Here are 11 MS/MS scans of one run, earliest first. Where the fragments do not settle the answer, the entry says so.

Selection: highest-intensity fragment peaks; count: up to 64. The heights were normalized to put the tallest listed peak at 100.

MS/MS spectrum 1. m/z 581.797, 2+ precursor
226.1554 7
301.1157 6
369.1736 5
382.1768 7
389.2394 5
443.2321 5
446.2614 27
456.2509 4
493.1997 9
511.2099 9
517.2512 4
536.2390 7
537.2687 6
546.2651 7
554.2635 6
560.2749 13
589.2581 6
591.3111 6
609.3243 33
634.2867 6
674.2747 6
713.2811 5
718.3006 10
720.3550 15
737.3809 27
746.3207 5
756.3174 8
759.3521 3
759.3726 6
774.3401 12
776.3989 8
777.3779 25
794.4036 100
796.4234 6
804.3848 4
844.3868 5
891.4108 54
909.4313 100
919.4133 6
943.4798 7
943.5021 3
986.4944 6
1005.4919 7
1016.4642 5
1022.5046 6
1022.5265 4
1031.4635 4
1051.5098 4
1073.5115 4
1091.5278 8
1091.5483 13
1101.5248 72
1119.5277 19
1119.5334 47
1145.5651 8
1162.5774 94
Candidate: AS[Dehydrated]LDGQYGLEK (fairly confident)
Theoretical neutral mass: 1161.5666 Da; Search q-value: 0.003; Residues the ladder does not order: L9-E10
Fragment matches:
226.1554 7 a3
301.1157 6 internal-DGQ
369.1736 5 b4
382.1768 7 unassigned
389.2394 5 y3
443.2321 5 unassigned
446.2614 27 y4
456.2509 4 unassigned
493.1997 9 unassigned
511.2099 9 unassigned
517.2512 4 unassigned
536.2390 7 b6-18
537.2687 6 y10-18^2
546.2651 7 y10^2
554.2635 6 b6
560.2749 13 unassigned
589.2581 6 unassigned
591.3111 6 y5-18
609.3243 33 y5
634.2867 6 unassigned
674.2747 6 unassigned
713.2811 5 unassigned
718.3006 10 unassigned
720.3550 15 y6-17
737.3809 27 y6
746.3207 5 unassigned
756.3174 8 unassigned
759.3521 3 unassigned
759.3726 6 unassigned
774.3401 12 b8
776.3989 8 y7-18
777.3779 25 y7-17
794.4036 100 y7
796.4234 6 unassigned
804.3848 4 unassigned
844.3868 5 unassigned
891.4108 54 y8-18
909.4313 100 y8
919.4133 6 unassigned
943.4798 7 unassigned
943.5021 3 unassigned
986.4944 6 unassigned
1005.4919 7 y9-17
1016.4642 5 b10
1022.5046 6 y9
1022.5265 4 unassigned
1031.4635 4 unassigned
1051.5098 4 unassigned
1073.5115 4 y10-18
1091.5278 8 y10
1091.5483 13 unassigned
1101.5248 72 unassigned
1119.5277 19 unassigned
1119.5334 47 unassigned
1145.5651 8 unassigned
1162.5774 94 p

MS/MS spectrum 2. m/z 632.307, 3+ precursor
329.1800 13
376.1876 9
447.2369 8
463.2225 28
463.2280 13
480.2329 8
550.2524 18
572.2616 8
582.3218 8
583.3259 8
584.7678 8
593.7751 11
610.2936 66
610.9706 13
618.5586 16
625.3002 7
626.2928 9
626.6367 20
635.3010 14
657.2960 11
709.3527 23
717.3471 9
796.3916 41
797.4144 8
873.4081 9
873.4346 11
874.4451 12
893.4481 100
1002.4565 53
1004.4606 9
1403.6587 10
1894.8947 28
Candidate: T[Dehydrated]SKPSVSGM[Oxidation]EPSVFSSNR (doubtful) or TS[Dehydrated]KPSVSGM[Oxidation]EPSVFSSNR (doubtful) or TSKPS[Dehydrated]VSGM[Oxidation]EPSVFSSNR (doubtful)
Fragment matches for the first candidate:
329.1800 13 unassigned
376.1876 9 y3
447.2369 8 unassigned
463.2225 28 unassigned
463.2280 13 y4
480.2329 8 unassigned
550.2524 18 b11^2
572.2616 8 unassigned
582.3218 8 b6
583.3259 8 unassigned
584.7678 8 b12-18^2
593.7751 11 b12^2
610.2936 66 y5
610.9706 13 p-64^3
618.5586 16 unassigned
625.3002 7 unassigned
626.2928 9 p-18^3
626.6367 20 p-17^3
635.3010 14 unassigned
657.2960 11 y12^2
709.3527 23 y6
717.3471 9 unassigned
796.3916 41 y7
797.4144 8 unassigned
873.4081 9 b9
873.4346 11 unassigned
874.4451 12 unassigned
893.4481 100 y8
1002.4565 53 b10
1004.4606 9 y9-18
1403.6587 10 unassigned
1894.8947 28 p

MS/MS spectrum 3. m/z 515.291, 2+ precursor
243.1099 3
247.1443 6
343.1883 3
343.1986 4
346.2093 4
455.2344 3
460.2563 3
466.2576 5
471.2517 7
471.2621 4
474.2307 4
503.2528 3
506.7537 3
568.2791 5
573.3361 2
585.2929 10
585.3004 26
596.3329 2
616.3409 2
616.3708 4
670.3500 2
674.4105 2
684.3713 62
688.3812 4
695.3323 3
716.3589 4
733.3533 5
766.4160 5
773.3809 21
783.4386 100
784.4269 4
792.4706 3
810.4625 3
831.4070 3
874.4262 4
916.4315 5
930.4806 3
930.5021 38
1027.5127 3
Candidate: VFVVNQVN[Ammonia-loss]K (tentative) or VFVVNQ[Ammonia-loss]VNK (doubtful) or VFVVN[Ammonia-loss]QVNK (doubtful)
Fragment matches for the first candidate:
243.1099 3 internal-NQ
247.1443 6 b2
343.1883 3 unassigned
343.1986 4 y3
346.2093 4 b3
455.2344 3 unassigned
460.2563 3 internal-FVVN
466.2576 5 unassigned
471.2517 7 y4
471.2621 4 unassigned
474.2307 4 unassigned
503.2528 3 unassigned
506.7537 3 unassigned
568.2791 5 y5-17
573.3361 2 unassigned
585.2929 10 unassigned
585.3004 26 y5
596.3329 2 unassigned
616.3409 2 unassigned
616.3708 4 unassigned
670.3500 2 b6-17
674.4105 2 unassigned
684.3713 62 y6
688.3812 4 unassigned
695.3323 3 unassigned
716.3589 4 unassigned
733.3533 5 unassigned
766.4160 5 y7-17
773.3809 21 unassigned
783.4386 100 y7
784.4269 4 unassigned
792.4706 3 unassigned
810.4625 3 unassigned
831.4070 3 unassigned
874.4262 4 unassigned
916.4315 5 unassigned
930.4806 3 unassigned
930.5021 38 y8
1027.5127 3 unassigned

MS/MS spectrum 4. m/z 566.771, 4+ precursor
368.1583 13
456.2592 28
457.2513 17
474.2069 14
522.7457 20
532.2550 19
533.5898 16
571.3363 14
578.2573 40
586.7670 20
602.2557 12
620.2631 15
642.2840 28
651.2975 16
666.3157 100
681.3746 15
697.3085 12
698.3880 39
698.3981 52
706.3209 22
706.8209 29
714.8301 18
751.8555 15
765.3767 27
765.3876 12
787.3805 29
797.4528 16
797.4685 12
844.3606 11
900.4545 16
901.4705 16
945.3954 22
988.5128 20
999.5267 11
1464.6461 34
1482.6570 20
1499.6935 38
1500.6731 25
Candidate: HGWWVVAQQQVTSHN[Deamidated]GDASR (leaning)
Fragment matches:
368.1583 13 unassigned
456.2592 28 internal-WVVA
457.2513 17 unassigned
474.2069 14 unassigned
522.7457 20 y10^2
532.2550 19 unassigned
533.5898 16 y15^3
571.3363 14 unassigned
578.2573 40 y11-17^2
586.7670 20 y11^2
602.2557 12 y6-18
620.2631 15 y6
642.2840 28 y12-17^2
651.2975 16 unassigned
666.3157 100 b5
681.3746 15 unassigned
697.3085 12 b19^3
698.3880 39 unassigned
698.3981 52 unassigned
706.3209 22 y13-17^2
706.8209 29 y13-17^2 M+1
714.8301 18 y13^2
751.8555 15 unassigned
765.3767 27 unassigned
765.3876 12 b6
787.3805 29 unassigned
797.4528 16 unassigned
797.4685 12 unassigned
844.3606 11 y8
900.4545 16 unassigned
901.4705 16 unassigned
945.3954 22 y9
988.5128 20 unassigned
999.5267 11 unassigned
1464.6461 34 unassigned
1482.6570 20 y14-17
1499.6935 38 y14
1500.6731 25 unassigned

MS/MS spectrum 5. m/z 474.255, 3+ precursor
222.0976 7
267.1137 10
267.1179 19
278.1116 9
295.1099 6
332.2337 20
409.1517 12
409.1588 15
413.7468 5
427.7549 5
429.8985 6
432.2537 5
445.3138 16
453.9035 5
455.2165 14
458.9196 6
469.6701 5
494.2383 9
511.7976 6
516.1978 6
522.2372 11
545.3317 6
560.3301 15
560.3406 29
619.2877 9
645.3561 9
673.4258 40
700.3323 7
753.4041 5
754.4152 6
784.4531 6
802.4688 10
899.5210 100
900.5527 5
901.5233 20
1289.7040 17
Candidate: MYNIPELDIK[Carbamidomethyl]K (leaning) or MYNIPELDIKK[Carbamidomethyl] (doubtful)
Fragment matches for the first candidate:
222.0976 7 unassigned
267.1137 10 unassigned
267.1179 19 a2
278.1116 9 internal-YN
295.1099 6 b2
332.2337 20 y2
409.1517 12 b3
409.1588 15 unassigned
413.7468 5 unassigned
427.7549 5 unassigned
429.8985 6 unassigned
432.2537 5 unassigned
445.3138 16 y3
453.9035 5 unassigned
455.2165 14 internal-PELD
458.9196 6 unassigned
469.6701 5 unassigned
494.2383 9 unassigned
511.7976 6 unassigned
516.1978 6 unassigned
522.2372 11 b4
545.3317 6 unassigned
560.3301 15 unassigned
560.3406 29 y4
619.2877 9 b5
645.3561 9 y10^2
673.4258 40 y5
700.3323 7 unassigned
753.4041 5 unassigned
754.4152 6 unassigned
784.4531 6 y6-18
802.4688 10 y6
899.5210 100 y7
900.5527 5 unassigned
901.5233 20 unassigned
1289.7040 17 y10

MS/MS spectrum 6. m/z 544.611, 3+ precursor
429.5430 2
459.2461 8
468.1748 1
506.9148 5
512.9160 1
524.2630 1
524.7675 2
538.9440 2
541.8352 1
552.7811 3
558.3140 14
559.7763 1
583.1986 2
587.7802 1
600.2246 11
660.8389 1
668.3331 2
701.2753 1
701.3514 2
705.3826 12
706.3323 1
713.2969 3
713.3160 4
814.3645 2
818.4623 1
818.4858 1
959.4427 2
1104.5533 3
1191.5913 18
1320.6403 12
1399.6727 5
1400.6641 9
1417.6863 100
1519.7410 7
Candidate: ITPESGNDLFVHFR (confident)
Theoretical neutral mass: 1630.8104 Da; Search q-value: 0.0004; Peptide ends: one end was not made by the enzyme; Residues the ladder does not order: N7-D8, H12-R14
Fragment matches:
429.5430 2 unassigned
459.2461 8 y3
468.1748 1 unassigned
506.9148 5 y13^3
512.9160 1 unassigned
524.2630 1 y8^2
524.7675 2 unassigned
538.9440 2 p-17^3
541.8352 1 unassigned
552.7811 3 y9^2
558.3140 14 y4
559.7763 1 unassigned
583.1986 2 unassigned
587.7802 1 y10-17^2
600.2246 11 internal-PESGND
660.8389 1 unassigned
668.3331 2 unassigned
701.2753 1 unassigned
701.3514 2 unassigned
705.3826 12 y5
706.3323 1 unassigned
713.2969 3 unassigned
713.3160 4 unassigned
814.3645 2 b8
818.4623 1 y6
818.4858 1 unassigned
959.4427 2 unassigned
1104.5533 3 y9
1191.5913 18 y10
1320.6403 12 y11
1399.6727 5 y12-18
1400.6641 9 y12-17
1417.6863 100 y12
1519.7410 7 unassigned

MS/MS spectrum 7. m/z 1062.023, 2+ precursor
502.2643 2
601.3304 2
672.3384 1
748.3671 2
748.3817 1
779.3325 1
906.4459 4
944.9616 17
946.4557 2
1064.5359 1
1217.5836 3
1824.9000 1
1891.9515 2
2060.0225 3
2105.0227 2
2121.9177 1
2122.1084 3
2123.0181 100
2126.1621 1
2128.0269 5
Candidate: AYPGLVM[Oxidation]SAPIELMEEAQR at M+2 (tentative) or AYPGLVM[Oxidation]SAPIELMEEAQ[Deamidated]R at M+1 (doubtful)
Fragment matches for the first candidate:
502.2643 2 b5
601.3304 2 b6
672.3384 1 unassigned
748.3671 2 b7
748.3817 1 unassigned
779.3325 1 unassigned
906.4459 4 b9
944.9616 17 unassigned
946.4557 2 unassigned
1064.5359 1 unassigned
1217.5836 3 unassigned
1824.9000 1 unassigned
1891.9515 2 unassigned
2060.0225 3 unassigned
2105.0227 2 unassigned
2121.9177 1 unassigned
2122.1084 3 unassigned
2123.0181 100 unassigned
2126.1621 1 unassigned
2128.0269 5 unassigned

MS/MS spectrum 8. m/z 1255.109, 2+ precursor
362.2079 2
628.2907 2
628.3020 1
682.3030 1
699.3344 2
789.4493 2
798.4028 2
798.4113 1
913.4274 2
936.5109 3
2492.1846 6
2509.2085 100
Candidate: VEDVNAAVDGSTDGGSVFSQLVQSK (fairly confident)
Theoretical neutral mass: 2508.1980 Da; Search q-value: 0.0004; Peptide ends: one end was not made by the enzyme; Residues the ladder does not order: V1-A6, G10-V17, S19-V22, Q23-K25
Fragment matches:
362.2079 2 y3
628.2907 2 b6
628.3020 1 unassigned
682.3030 1 b7-17
699.3344 2 b7
789.4493 2 y7
798.4028 2 b8
798.4113 1 unassigned
913.4274 2 b9
936.5109 3 y8
2492.1846 6 unassigned
2509.2085 100 p

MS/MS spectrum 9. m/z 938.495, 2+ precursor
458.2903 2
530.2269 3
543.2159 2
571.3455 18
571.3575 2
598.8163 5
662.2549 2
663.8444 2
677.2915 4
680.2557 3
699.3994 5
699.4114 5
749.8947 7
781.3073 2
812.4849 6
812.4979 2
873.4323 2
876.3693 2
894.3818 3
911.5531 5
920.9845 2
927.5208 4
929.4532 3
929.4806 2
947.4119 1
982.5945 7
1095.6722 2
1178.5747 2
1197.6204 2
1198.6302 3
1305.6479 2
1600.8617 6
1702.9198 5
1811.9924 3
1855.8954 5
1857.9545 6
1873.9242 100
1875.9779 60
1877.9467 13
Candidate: SSTGEAM[Oxidation]TLAVLQPVLDK (fairly confident)
Theoretical neutral mass: 1874.9659 Da; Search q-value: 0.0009; Peptide ends: one end was not made by the enzyme; Residues the ladder does not order: S1-T3, G4-M7, P14-K18
Fragment matches:
458.2903 2 unassigned
530.2269 3 unassigned
543.2159 2 unassigned
571.3455 18 y5
571.3575 2 unassigned
598.8163 5 unassigned
662.2549 2 b7-18
663.8444 2 unassigned
677.2915 4 unassigned
680.2557 3 b7
699.3994 5 y6
699.4114 5 unassigned
749.8947 7 unassigned
781.3073 2 b8
812.4849 6 y7
812.4979 2 unassigned
873.4323 2 unassigned
876.3693 2 b9-18
894.3818 3 b9
911.5531 5 y8
920.9845 2 unassigned
927.5208 4 unassigned
929.4532 3 unassigned
929.4806 2 p-18^2
947.4119 1 b10-18
982.5945 7 y9
1095.6722 2 y10
1178.5747 2 unassigned
1197.6204 2 unassigned
1198.6302 3 unassigned
1305.6479 2 b13
1600.8617 6 y15
1702.9198 5 unassigned
1811.9924 3 unassigned
1855.8954 5 unassigned
1857.9545 6 unassigned
1873.9242 100 unassigned
1875.9779 60 p
1877.9467 13 unassigned

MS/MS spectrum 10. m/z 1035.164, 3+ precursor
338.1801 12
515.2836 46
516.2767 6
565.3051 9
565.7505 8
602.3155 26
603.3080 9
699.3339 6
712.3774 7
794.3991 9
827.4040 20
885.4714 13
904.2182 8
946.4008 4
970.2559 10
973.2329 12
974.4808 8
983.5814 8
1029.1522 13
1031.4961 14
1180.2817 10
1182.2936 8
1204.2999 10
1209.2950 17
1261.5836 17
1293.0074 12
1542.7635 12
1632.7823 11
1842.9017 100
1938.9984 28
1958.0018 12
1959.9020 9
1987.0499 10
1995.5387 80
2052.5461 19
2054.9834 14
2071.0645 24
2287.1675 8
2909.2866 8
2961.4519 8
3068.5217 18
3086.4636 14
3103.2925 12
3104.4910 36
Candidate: QYYLNSN[Deamidated]YTIPLASDQSLGFDFNIYR (tentative) or QYYLN[Deamidated]SNYTIPLASDQSLGFDFNIYR (doubtful) or Q[Deamidated]YYLNSNYTIPLASDQSLGFDFNIYR (doubtful)
Fragment matches for the first candidate:
338.1801 12 y2
515.2836 46 unassigned
516.2767 6 unassigned
565.3051 9 y4
565.7505 8 unassigned
602.3155 26 unassigned
603.3080 9 unassigned
699.3339 6 unassigned
712.3774 7 y5
794.3991 9 unassigned
827.4040 20 y6
885.4714 13 unassigned
904.2182 8 unassigned
946.4008 4 unassigned
970.2559 10 unassigned
973.2329 12 unassigned
974.4808 8 y7
983.5814 8 unassigned
1029.1522 13 p-18^3
1031.4961 14 y8
1180.2817 10 unassigned
1182.2936 8 unassigned
1204.2999 10 unassigned
1209.2950 17 unassigned
1261.5836 17 b10
1293.0074 12 unassigned
1542.7635 12 b13
1632.7823 11 y14
1842.9017 100 y16
1938.9984 28 unassigned
1958.0018 12 unassigned
1959.9020 9 b17
1987.0499 10 unassigned
1995.5387 80 unassigned
2052.5461 19 unassigned
2054.9834 14 b18-18
2071.0645 24 unassigned
2287.1675 8 unassigned
2909.2866 8 unassigned
2961.4519 8 unassigned
3068.5217 18 unassigned
3086.4636 14 unassigned
3103.2925 12 unassigned
3104.4910 36 unassigned

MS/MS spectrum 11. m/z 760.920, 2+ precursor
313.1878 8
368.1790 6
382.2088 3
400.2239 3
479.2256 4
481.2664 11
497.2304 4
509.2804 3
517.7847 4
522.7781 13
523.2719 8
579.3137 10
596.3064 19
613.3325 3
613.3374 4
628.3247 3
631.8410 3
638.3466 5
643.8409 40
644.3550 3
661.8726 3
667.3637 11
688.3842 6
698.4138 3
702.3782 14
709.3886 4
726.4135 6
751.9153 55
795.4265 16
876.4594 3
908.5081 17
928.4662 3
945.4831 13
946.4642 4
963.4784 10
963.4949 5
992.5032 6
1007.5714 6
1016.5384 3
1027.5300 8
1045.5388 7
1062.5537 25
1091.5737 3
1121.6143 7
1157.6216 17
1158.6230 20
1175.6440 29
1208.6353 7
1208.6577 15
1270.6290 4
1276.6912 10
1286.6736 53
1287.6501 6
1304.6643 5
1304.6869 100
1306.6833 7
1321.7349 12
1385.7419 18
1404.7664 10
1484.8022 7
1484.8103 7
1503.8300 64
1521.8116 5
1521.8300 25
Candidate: QAISNVIQSVLEVV and a sodium ion in place of a proton (+21.982 Da), position not fixed by the fragments (fairly confident)
Fragment matches:
313.1878 8 b3
368.1790 6 y3
382.2088 3 b4-18
400.2239 3 b4
479.2256 4 unassigned
481.2664 11 y4
497.2304 4 b5-17
509.2804 3 unassigned
517.7847 4 unassigned
522.7781 13 unassigned
523.2719 8 unassigned
579.3137 10 unassigned
596.3064 19 b6-17
613.3325 3 b6
613.3374 4 unassigned
628.3247 3 unassigned
631.8410 3 unassigned
638.3466 5 unassigned
643.8409 40 unassigned
644.3550 3 unassigned
661.8726 3 unassigned
667.3637 11 y6
688.3842 6 unassigned
698.4138 3 unassigned
702.3782 14 unassigned
709.3886 4 b7-17
726.4135 6 b7
751.9153 55 p-18^2
795.4265 16 y7
876.4594 3 unassigned
908.5081 17 y8
928.4662 3 unassigned
945.4831 13 unassigned
946.4642 4 unassigned
963.4784 10 unassigned
963.4949 5 unassigned
992.5032 6 unassigned
1007.5714 6 y9
1016.5384 3 unassigned
1027.5300 8 unassigned
1045.5388 7 unassigned
1062.5537 25 unassigned
1091.5737 3 unassigned
1121.6143 7 y10
1157.6216 17 unassigned
1158.6230 20 unassigned
1175.6440 29 unassigned
1208.6353 7 unassigned
1208.6577 15 y11
1270.6290 4 unassigned
1276.6912 10 a12
1286.6736 53 b12-18
1287.6501 6 b12-17
1304.6643 5 unassigned
1304.6869 100 b12
1306.6833 7 unassigned
1321.7349 12 y12
1385.7419 18 b13-18
1404.7664 10 unassigned
1484.8022 7 unassigned
1484.8103 7 unassigned
1503.8300 64 unassigned
1521.8116 5 unassigned
1521.8300 25 unassigned

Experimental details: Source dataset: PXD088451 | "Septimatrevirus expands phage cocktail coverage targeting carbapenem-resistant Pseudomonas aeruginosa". Proteins were digested with trypsin. The peptides were measured on timsTOF HT.